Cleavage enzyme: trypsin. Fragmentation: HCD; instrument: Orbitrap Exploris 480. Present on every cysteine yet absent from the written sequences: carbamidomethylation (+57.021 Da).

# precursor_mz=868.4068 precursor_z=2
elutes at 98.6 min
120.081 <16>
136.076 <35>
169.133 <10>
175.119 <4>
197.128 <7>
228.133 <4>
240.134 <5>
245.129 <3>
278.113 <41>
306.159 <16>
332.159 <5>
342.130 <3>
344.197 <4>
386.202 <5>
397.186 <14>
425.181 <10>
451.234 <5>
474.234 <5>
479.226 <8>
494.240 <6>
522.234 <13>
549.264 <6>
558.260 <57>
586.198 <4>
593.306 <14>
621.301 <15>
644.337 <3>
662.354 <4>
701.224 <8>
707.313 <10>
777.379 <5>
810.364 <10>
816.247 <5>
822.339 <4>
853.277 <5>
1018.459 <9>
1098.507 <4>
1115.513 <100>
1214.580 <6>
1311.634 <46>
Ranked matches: {"GGYFPVPPVDSAQDMR": "very high, 99%"}
Molecular formula: C77H114N20O24S | Precursor mass error: -2.6 ppm | Share of listed intensity explained: 82% | Bond coverage: 9 of 15 | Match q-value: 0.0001 | Measured neutral mass: 1734.799 Da | Order not shown by the fragments: G1-Y3, P8-V9, S11-D14
Marked peaks:
175.119,y1
306.159,y2
707.313,y6
822.339,y7
1018.459,y9
1115.513,y10
558.260,y10(2+)
1214.580,y11
1311.634,y12
278.113,b3
425.181,b4
522.234,b5
621.301,b6
397.186,a4
494.240,a5
593.306,a6
169.133,int PV-28
197.128,int PV
245.129,int FP
344.197,int FPV
120.081,F immonium
136.076,Y immonium